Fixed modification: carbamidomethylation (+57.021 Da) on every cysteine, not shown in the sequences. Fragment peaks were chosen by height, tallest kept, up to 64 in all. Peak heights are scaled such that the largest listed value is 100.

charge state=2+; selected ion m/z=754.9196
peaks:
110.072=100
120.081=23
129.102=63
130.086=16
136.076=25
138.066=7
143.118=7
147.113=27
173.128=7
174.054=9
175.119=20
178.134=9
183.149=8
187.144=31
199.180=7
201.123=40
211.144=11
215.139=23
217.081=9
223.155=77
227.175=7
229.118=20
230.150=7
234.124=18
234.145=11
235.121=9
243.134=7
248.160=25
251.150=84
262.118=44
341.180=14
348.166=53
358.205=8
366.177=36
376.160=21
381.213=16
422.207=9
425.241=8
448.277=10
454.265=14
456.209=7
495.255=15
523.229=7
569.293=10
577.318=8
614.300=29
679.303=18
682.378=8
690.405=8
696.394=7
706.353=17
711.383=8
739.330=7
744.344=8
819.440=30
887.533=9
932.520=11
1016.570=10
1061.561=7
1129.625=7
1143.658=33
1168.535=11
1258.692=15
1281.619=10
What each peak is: [(147.113, "y_1"), (248.160, "y_2"), (448.277, "y_4"), (577.318, "y_5"), (690.405, "y_6"), (1143.658, "y_11"), (1258.692, "y_12"), (251.150, "b_2"), (366.177, "b_3"), (706.353, "b_7"), (819.440, "b_8"), (932.520, "b_9"), (1061.561, "b_10"), (129.102, "y_1-H2O"), (130.086, "y_1-NH3"), (230.150, "y_2-H2O"), (348.166, "b_3-H2O"), (223.155, "a_2"), (173.128, "TV-CO internal"), (199.180, "IL-CO internal"), (201.123, "TV internal"), (215.139, "LE-CO internal"), (227.175, "IL internal"), (229.118, "LD internal"), (243.134, "LE internal"), (341.180, "PSGV internal"), (454.265, "PSGVI internal"), (110.072, "immonium H")]
Peptide matches:
#1 HLDPSGVILETVTK | secure, 99%
Modifications: none
Molecular formula: C67H113N17O22
Theoretical neutral mass: 1507.8246 Da
Error: +0.0 ppm
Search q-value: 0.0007

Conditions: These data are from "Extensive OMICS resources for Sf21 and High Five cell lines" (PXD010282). Organisms in this study: Spodoptera frugiperda and Trichoplusia ni. Experimental condition: strain: Sf21; material: cells; extract: tryptic peptides, high pH reversed-phase prefractionated; method: MaxQuant Andromeda peak list, HCD FTMS. Proteins were digested with trypsin. Fragment m/z values are singly charged equivalents where a charge could be assigned, and as recorded otherwise.